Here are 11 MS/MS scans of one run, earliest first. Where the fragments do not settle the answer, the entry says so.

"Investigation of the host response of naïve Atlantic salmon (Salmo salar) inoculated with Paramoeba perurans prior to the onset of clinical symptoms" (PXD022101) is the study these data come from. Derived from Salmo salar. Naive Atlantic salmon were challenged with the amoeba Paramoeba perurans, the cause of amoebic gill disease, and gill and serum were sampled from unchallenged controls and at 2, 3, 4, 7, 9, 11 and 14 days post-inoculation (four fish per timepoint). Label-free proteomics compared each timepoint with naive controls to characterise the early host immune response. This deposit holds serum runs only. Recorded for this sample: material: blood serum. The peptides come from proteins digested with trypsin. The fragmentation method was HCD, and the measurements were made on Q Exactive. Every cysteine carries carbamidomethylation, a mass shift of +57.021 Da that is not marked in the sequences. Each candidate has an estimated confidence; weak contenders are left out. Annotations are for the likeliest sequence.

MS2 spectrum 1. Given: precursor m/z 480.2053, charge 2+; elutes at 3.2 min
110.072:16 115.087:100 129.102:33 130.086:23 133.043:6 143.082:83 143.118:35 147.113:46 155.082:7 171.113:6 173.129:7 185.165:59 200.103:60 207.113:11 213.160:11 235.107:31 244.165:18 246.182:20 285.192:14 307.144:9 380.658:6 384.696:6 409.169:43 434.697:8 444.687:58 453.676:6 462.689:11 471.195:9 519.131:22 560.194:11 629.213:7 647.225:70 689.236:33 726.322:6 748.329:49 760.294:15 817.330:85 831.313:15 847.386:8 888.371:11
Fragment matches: no assignments
Candidate: no peptide assigned

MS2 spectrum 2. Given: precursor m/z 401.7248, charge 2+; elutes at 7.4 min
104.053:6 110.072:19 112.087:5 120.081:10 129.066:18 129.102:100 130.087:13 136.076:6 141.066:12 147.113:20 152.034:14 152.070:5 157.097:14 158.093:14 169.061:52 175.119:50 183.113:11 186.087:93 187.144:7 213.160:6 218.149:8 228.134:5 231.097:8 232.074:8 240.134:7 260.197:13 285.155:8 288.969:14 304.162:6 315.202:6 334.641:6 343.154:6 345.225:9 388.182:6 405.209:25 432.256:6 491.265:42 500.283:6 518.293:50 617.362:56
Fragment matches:
112.087 → immonium R-NH3
158.093 → a2
169.061 → b2-NH3
175.119 → y1
186.087 → b2
213.160 → int VL
228.134 → int QV
231.097 → int TE
285.155 → b3
304.162 → y2
388.182 → y3-NH3
405.209 → y3
500.283 → y4-H2O
518.293 → y4
617.362 → y5
Candidate: GQVLTER - good, 90%
Modifications: none
Chemical formula: C33H59N11O12
Backbone bonds with an ion: 5 of 6
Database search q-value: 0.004
Order not fixed by the main ion series: G1-Q2

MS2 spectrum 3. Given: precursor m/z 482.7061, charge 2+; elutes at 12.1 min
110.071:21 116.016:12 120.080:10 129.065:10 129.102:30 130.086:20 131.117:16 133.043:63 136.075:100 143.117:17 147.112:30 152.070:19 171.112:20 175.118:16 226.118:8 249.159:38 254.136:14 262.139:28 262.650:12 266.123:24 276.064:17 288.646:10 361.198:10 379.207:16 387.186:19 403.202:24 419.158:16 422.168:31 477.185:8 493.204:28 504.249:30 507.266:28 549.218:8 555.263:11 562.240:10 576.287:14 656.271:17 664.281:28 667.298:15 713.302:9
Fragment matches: no assignments
Candidate: unassigned
Part of the spectrum fits: HQLQCLCTGNGR, charge 3, m/z 481.89; its peaks: y1 175.118, b2 266.123, b3 379.207, y4 403.202, y5 504.249, b4 507.266, y6 664.281, b5 667.298

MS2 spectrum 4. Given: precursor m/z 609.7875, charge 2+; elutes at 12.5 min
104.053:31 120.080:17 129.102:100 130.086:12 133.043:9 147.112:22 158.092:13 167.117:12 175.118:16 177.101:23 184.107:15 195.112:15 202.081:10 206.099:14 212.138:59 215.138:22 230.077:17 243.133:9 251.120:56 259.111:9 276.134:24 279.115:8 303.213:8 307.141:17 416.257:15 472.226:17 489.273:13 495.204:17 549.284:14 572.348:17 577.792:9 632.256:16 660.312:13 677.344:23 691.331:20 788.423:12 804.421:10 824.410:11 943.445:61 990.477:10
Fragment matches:
104.053 → immonium M
129.102 → y1-H2O
130.086 → y1-NH3
133.043 → immonium C(cam)
147.112 → y1
212.138 → b2-CH4SO
259.111 → b2-NH3
276.134 → b2
307.141 → y2
472.226 → y8++
495.204 → y4
577.792 → precursor-CH4SO++
632.256 → y5
943.445 → y8
Candidate: KM(+15.99)PTIHGMCK - good, 90%
Modifications: oxidation on M2
Chemical formula: C50H87N15O14S3
Backbone bonds with an ion: 5 of 9
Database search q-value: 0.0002
Order not fixed by the main ion series: K1-M2, P3-I5, G7-M8

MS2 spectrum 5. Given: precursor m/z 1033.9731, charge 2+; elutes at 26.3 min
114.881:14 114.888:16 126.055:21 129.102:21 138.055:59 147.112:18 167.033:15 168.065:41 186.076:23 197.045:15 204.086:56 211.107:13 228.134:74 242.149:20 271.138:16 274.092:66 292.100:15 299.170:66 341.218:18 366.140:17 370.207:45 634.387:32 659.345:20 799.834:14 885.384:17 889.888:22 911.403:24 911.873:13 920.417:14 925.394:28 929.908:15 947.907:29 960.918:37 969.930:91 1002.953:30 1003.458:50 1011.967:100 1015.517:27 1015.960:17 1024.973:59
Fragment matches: no assignments
Candidate: no peptide assigned

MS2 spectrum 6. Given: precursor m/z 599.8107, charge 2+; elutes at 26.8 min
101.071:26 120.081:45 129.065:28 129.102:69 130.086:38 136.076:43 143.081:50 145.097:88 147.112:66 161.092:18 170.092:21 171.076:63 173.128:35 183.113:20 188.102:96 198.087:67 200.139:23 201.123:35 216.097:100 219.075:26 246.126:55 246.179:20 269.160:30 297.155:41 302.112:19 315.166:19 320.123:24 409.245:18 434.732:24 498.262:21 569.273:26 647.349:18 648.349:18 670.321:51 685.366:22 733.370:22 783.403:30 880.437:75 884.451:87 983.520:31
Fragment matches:
101.071 → a1
129.102 → y1-H2O
130.086 → y1-NH3
147.112 → y1
188.102 → a2
198.087 → b2-H2O
216.097 → b2
297.155 → b3-H2O
315.166 → b3
884.451 → y8
983.520 → y9
Candidate: QSVLPPDMSPK - fair, 65%

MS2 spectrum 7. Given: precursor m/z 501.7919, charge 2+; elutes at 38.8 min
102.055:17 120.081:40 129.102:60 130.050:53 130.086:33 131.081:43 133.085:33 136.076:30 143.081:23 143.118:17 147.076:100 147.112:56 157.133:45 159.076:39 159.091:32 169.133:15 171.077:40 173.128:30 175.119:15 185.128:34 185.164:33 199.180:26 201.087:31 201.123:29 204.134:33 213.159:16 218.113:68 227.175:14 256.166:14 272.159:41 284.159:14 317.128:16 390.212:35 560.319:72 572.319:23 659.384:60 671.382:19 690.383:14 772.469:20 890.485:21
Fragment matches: no assignments
Candidate: no peptide assigned

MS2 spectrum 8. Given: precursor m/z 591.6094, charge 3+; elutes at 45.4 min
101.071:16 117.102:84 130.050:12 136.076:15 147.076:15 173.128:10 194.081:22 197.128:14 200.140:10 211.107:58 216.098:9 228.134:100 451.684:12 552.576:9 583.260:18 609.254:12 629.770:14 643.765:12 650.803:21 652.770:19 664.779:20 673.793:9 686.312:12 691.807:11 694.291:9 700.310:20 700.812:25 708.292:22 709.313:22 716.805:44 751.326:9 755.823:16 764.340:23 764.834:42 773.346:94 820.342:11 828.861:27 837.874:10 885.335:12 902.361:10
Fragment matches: no assignments
Candidate: no confident match

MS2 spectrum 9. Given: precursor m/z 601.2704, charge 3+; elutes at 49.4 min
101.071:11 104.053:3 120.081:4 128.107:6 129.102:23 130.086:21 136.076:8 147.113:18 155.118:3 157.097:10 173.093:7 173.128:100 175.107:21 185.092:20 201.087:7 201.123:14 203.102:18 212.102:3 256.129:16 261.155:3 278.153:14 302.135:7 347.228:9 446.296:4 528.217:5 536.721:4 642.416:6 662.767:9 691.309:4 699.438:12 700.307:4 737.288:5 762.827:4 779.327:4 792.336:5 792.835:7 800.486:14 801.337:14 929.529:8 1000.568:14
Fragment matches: no assignments
Candidate: unknown

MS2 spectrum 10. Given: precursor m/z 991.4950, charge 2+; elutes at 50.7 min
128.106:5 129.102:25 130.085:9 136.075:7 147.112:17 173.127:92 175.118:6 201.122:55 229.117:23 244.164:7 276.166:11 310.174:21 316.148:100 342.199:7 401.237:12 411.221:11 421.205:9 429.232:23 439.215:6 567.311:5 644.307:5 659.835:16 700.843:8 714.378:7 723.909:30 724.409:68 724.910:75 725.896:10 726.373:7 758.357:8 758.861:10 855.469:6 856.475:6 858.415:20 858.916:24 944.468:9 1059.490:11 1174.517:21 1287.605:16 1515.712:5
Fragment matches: no assignments
Candidate: no peptide assigned

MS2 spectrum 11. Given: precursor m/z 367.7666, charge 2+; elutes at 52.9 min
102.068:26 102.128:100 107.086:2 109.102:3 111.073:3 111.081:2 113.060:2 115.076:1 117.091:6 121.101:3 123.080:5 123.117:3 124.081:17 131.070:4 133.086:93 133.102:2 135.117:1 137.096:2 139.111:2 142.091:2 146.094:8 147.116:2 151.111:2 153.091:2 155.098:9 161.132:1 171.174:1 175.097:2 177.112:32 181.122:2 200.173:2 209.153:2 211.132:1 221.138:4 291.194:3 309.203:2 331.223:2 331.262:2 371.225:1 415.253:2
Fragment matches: no assignments
Candidate: no peptide assigned